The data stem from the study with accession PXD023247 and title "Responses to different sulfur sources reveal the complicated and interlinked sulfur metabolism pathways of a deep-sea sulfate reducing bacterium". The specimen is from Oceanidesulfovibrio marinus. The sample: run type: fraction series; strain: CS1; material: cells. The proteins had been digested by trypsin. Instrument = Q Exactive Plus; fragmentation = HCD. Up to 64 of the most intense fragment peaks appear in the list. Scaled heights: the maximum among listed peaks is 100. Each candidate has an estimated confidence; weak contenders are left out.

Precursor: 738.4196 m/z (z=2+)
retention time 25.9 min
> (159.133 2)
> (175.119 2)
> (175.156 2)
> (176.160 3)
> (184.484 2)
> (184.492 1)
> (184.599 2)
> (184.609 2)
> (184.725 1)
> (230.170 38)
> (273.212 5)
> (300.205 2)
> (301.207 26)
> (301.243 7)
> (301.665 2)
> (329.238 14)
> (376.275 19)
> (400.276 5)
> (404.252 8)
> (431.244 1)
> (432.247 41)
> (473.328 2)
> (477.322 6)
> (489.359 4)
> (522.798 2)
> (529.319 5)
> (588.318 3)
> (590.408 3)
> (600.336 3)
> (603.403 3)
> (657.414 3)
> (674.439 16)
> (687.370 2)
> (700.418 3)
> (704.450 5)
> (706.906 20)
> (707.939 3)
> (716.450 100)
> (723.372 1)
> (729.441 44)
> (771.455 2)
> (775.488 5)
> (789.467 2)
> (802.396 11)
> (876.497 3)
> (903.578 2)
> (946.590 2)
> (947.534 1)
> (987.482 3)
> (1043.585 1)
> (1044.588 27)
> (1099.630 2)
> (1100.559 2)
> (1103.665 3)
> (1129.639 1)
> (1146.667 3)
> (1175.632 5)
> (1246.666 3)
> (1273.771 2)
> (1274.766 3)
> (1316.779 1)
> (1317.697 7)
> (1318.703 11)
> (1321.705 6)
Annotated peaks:
y1 +K[TMT6plex]: 376.275
y2 +L: 489.359
y3 +N: 603.403
y4 +A: 674.439
y5 +D: 789.467
y6 +S: 876.497
y7 +A: 947.534
y8 +P: 1044.588
y8²⁺: 522.798
y9 +M: 1175.632
y9²⁺: 588.318
b1 +[TMT6plex]-A: 301.207
b2 +M: 432.247
b4 +PA: 600.336
b5 +S: 687.370
b6 +D: 802.396
b8 +AN: 987.482
b9 +L: 1100.559
y4-NH3: 657.414
y5-H2O: 771.455
a1: 273.212
a2: 404.252
cleaved tag: 230.170
Candidate: [TMT6plex]-AMPASDANLK[TMT6plex] (confidence 0.99)
Molecular formula: C58[13C]8H112N14[15N]2O19S
Precursor error: +1.8 ppm
Matched intensity: 44%
Bond coverage: 9 of 9
Source protein: Large ribosomal subunit protein bL9 (rplI, A0ABX6NK14)
Termini: one end was not made by the enzyme
Residues the ladder does not order: none